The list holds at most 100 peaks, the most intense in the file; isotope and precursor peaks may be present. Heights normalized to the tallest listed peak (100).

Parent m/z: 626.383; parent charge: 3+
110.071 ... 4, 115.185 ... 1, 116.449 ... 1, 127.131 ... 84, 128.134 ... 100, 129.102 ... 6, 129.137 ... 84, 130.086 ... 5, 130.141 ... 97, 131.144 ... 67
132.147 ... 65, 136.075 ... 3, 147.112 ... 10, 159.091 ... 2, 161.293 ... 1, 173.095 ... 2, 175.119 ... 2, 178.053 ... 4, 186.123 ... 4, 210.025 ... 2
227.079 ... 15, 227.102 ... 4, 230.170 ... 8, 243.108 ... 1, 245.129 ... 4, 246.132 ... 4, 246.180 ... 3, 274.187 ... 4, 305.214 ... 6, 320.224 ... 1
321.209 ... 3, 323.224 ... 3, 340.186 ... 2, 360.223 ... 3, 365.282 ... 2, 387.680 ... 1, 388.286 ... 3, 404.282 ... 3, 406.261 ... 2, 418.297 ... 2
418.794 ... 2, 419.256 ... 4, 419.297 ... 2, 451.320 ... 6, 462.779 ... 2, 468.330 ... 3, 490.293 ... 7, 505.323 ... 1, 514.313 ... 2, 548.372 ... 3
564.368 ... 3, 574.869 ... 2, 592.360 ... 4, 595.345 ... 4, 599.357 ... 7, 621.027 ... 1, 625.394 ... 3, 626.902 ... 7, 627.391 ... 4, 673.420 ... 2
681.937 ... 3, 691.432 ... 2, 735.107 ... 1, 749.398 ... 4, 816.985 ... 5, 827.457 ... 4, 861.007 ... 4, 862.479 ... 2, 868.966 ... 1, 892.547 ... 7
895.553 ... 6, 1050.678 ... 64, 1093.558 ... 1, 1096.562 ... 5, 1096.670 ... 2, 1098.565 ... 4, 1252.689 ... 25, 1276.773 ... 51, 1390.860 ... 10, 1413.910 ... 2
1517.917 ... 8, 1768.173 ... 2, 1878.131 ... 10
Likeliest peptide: [TMTpro]-VVK[TMTpro]DM[Oxidation]ATGK[TMTpro] (prob. 0.95)
PTMs: a TMTpro tag on the N-terminus, a TMTpro tag on K3, oxidation on M5 and a TMTpro tag on K9; Elemental formula: C64[13C]21H148N14[15N]6O23S; Calculated monoisotopic mass: 1876.1274 Da; Measured neutral mass: 1876.127 Da; Order not fixed by the main ion series: V2-K3, A6-G8
Ion assignments: reporter ion at 127.131, reporter ion at 128.134, reporter ion at 129.137, reporter ion at 130.141, reporter ion at 131.144, reporter ion at 132.147, cleaved tag at 305.214, b1 at 404.282, y1 at 451.320, b3++ at 468.330, y3-NH3 at 592.360, b5++ at 599.357, y5 at 827.457, b4 at 1050.678

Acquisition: The sample analysed here came from Rattus norvegicus. Sample conditions: material: primary neurons. Peptides were produced with trypsin as the protease. Instrument used: Orbitrap Exploris 480. Charge deconvolution was applied to those fragments whose charge was readable.